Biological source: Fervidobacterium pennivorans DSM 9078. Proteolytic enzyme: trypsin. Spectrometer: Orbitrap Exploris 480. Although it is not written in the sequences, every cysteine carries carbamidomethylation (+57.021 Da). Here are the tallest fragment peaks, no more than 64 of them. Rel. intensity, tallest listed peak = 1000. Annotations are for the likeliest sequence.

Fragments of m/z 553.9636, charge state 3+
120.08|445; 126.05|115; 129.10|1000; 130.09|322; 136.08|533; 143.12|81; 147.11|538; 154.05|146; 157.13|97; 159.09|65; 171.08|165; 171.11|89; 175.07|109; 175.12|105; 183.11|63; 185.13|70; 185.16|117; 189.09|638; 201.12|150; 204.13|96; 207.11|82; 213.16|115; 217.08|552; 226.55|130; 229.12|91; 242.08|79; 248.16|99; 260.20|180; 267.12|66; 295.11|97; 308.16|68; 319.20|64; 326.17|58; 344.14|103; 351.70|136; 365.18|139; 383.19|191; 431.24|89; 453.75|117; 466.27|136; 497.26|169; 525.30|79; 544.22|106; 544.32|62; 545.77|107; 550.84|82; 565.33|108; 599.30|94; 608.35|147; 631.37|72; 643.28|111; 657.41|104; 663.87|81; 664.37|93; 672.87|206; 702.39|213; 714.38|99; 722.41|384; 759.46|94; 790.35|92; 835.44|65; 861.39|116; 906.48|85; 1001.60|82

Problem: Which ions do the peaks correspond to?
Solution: y1 +K = 147.11, y2 +L = 260.20, y5 +LEE = 631.37, y6 +K = 759.46, y8 +NK = 1001.60, y9++ +V = 550.84, y10++ +D = 608.35, y11++ +E = 672.87, y12++ +V = 722.41, b2 +SE = 217.08, y1-H2O = 129.10, y1-NH3 = 130.09, y11-H2O++ = 663.87, a2 = 189.09, internal VED = 344.14, y11-H2O++ 13C = 664.37

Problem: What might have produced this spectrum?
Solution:
1. SEVEDVNKKLEELK 99%

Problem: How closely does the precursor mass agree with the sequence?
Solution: The expected m/z is 553.9648, making the error -2.2 ppm.

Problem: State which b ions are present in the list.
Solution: b2.